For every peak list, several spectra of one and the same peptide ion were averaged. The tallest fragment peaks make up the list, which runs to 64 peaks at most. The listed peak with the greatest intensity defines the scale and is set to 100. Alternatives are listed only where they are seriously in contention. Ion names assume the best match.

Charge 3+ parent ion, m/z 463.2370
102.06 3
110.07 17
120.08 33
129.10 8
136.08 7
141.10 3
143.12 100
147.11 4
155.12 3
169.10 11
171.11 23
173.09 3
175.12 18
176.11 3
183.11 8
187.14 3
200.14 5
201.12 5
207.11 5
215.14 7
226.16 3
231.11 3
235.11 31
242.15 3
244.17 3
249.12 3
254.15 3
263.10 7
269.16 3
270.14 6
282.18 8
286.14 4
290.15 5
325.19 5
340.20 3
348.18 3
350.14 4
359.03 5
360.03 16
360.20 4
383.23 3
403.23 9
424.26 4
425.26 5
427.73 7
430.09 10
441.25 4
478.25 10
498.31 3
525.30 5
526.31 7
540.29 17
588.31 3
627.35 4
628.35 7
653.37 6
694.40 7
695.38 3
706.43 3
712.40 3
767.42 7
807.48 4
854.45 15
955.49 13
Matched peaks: 175.12 -> y1, 290.15 -> y2, 403.23 -> y3, 540.29 -> y4, 653.37 -> y5, 767.42 -> y6, 854.45 -> y7, 427.73 -> y7^2, 955.49 -> y8, 478.25 -> y8^2, 171.11 -> b2, 286.14 -> b3, 143.12 -> a2, 231.11 -> internal-FT-H2O, 235.11 -> internal-DF-CO, 249.12 -> internal-FT, 263.10 -> internal-DF, 110.07 -> imm H, 120.08 -> imm F
Match: GIDFTSNLHLDR 99%
PTMs: none
Molecular formula: C60H94N18O20
Calculated monoisotopic mass: 1386.6892 Da
From protein: Cytosol non-specific dipeptidase (pepD, P15288)
Position in protein: 183-194
Protein's organism: Escherichia coli
Residues whose order the peaks leave open: G1-I2

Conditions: organism=Escherichia coli. The method of fragmentation was HCD.